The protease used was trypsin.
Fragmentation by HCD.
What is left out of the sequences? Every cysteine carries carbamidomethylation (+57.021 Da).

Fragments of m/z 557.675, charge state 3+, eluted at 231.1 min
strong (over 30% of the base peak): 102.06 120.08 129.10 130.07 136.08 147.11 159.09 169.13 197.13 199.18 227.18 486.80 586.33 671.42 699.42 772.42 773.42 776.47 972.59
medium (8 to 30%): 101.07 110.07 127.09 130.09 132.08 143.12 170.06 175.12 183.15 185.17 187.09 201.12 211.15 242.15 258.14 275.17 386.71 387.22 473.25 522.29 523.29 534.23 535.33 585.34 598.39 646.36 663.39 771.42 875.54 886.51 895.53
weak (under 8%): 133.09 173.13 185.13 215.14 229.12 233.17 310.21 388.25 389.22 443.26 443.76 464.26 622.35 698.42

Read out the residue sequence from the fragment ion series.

The precursor appears at m/z 557.675 with charge 3+; its neutral mass is 1670.003 Da.

y series from the C-terminal end, starting value H2O + H+ (19.018):
y1 147.11: +128.09 = K
y2 275.17: +128.06 = Q
y3 388.25: +113.08 = L/I
y4 535.33: +147.08 = F
y5 663.39: +128.06 = Q
y6 776.47: +113.08 = L/I
y7 875.54: +99.07 = V
y8 972.59: +97.05 = P
From the end of the y ladder to the whole peptide (MH+): 698.42 = a gap (residues unknown)

b-ion series, N-terminus onward, starting at 1.007 (a proton):
b 473.25: +472.24 = a gap (residues unknown)
b 586.33: +113.08 = L/I
b 699.42: +113.09 = L/I
b 895.53: +196.11 = tentatively P + V, order unknown

What the steps support is <472.24>LLPVLQFLQK; they leave the rest open. Read L as L or I.

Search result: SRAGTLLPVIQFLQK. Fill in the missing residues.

SRAGT weighs 472.239, for the gap of 472.24.
The whole peptide comes to 1669.988 Da, against 1670.003 measured.

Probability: 99%
Fragment assignments:
m/z 147.11: y1 +K
m/z 275.17: y2 +Q
m/z 388.25: y3 +L
m/z 535.33: y4 +F
m/z 663.39: y5 +Q
m/z 776.47: y6 +I
m/z 875.54: y7 +V
m/z 972.59: y8 +P
m/z 486.80: y8 2+
m/z 473.25: b5
m/z 586.33: b6 +L
m/z 699.42: b7 +L
m/z 895.53: b9 +PV
m/z 129.10: y1-H2O
m/z 130.09: y1-NH3
m/z 258.14: y2-NH3
m/z 646.36: y5-NH3
m/z 671.42: a7
m/z 310.21: int. LPV
m/z 389.22: int. IQF
m/z 585.34: int. PVIQF
m/z 698.42: int. PVIQFL
m/z 101.07: imm(Q)
m/z 120.08: imm(F)